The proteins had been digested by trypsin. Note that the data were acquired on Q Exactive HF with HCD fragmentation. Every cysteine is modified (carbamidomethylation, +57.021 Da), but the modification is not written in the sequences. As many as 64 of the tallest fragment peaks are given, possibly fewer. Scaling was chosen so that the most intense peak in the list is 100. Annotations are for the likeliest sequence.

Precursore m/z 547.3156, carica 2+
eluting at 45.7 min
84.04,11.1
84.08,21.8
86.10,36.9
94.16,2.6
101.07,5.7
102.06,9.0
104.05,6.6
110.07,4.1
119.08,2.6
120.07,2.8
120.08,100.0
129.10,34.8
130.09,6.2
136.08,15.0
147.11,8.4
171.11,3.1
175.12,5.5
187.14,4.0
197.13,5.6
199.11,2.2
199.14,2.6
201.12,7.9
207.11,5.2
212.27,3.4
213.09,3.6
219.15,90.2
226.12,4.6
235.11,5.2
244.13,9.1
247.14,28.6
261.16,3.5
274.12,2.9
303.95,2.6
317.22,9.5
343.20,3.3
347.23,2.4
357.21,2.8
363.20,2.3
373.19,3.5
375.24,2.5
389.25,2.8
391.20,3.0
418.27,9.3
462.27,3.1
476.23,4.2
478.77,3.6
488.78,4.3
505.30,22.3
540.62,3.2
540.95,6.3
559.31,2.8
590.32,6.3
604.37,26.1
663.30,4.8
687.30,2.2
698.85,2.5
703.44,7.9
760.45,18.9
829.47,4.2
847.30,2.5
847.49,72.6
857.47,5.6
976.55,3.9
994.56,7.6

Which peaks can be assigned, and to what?
y1 = 147.11, y3 = 317.22, y4 = 418.27, y5 = 505.30, y6 = 604.37, y7 = 703.44, y8 = 760.45, y9 = 847.49, y10 = 994.56, b2 = 247.14, b4 = 391.20, y1-H2O = 129.10, y1-NH3 = 130.09, y9-H2O = 829.47, y10-H2O = 976.55, y10-H2O²⁺ = 488.78, b4-H2O = 373.19, a2 = 219.15, a4 = 363.20, internal-GL = 171.11, internal-VV = 199.14, internal-FS-CO = 207.11, internal-SGV-H2O = 226.12, internal-FS = 235.11, internal-SGV = 244.13, internal-SGVV = 343.20, imm K-NH3 = 84.08, imm L/I = 86.10, imm F = 120.08

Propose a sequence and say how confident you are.
VFSGVVSTGLK (very high, 99%)

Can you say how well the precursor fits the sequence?
By calculation the m/z is 547.3162, which means an error of -1.2 ppm.